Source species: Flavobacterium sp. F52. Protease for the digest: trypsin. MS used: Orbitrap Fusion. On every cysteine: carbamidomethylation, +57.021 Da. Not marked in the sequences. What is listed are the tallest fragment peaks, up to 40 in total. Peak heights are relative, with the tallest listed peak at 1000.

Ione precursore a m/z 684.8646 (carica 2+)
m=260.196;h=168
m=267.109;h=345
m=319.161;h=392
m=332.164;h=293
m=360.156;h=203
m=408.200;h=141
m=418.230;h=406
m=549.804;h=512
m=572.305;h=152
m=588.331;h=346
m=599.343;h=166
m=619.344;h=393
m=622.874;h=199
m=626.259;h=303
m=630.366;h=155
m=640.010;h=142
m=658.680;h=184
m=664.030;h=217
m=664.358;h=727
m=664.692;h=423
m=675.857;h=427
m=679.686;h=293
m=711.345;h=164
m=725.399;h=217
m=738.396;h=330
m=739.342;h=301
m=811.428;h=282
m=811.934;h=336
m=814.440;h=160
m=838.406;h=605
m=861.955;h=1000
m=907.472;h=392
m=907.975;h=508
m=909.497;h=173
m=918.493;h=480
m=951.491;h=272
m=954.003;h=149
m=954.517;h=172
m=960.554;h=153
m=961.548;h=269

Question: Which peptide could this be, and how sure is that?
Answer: HEMLDIVIVDGK
Confidence: almost certain
Alternative assignments: none found

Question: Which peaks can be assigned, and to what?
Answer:
  319.161 y3
  418.230 y4
  267.109 b2
  626.259 b5
  739.342 b6
  838.406 b7
  951.491 b8
  711.345 a6
  675.857 prec-H2O(2+)
  360.156 internal-MLD

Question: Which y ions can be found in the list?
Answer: y3 and y4.

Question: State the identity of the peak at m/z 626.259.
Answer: m/z 626.259: b5, the first 5 residues (HEMLD), charge 1+.

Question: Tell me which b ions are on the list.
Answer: b2, b5, b6, b7 and b8.

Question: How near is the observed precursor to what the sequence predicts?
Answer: theoretical_mz=684.8632; error=+2.0 ppm.